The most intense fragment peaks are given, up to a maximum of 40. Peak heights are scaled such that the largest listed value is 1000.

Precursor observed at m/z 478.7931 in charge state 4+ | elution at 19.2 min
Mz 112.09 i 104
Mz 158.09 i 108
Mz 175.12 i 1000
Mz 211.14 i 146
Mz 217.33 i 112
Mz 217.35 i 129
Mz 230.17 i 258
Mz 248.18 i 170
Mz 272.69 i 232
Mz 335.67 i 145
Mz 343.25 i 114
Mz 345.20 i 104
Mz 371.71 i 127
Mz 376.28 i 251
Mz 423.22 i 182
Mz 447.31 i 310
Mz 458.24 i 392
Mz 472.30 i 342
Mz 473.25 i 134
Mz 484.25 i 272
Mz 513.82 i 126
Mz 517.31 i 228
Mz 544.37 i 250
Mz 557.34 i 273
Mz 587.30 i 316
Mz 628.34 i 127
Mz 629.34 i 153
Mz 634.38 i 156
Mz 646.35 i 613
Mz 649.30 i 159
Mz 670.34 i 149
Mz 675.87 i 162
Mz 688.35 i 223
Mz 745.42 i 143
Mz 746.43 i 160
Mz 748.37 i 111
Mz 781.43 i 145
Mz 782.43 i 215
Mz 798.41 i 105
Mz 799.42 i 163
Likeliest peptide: (+229.16)-K(+229.16)PPSASSPGTPAK(+229.16) (firm, 99%)
Precursor mass error: +1.8 ppm; Matched intensity: 22%; Backbone bonds with an ion: 6 of 12; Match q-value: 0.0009; Precursor neutral mass: 1911.143 Da; Stretches of unproven order: K1-S6, P8-G9
Ion assignments:
230.17: whole tag
272.69: y3++
376.28: y1+
447.31: y2+
513.82: b6++
544.37: y3+
557.34: b7++
634.38: b9++
Looks chimeric with: (+229.16)-DQNTVETLQR, 3+, precursor 478.26. Ions: y1+ 175.12, b2+ 473.25, y4+ 517.31, b3+ 587.30, y5+ 646.35, b4+ 688.35, y6+ 745.42

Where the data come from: This sample is of Rattus norvegicus origin. Sample conditions: material: adenohypophysis; multiplexed conditions: negative control and GnRH (gonadorelin) treated. Proteolytic enzyme: trypsin. Recorded with HCD fragmentation (instrument: Q Exactive HF).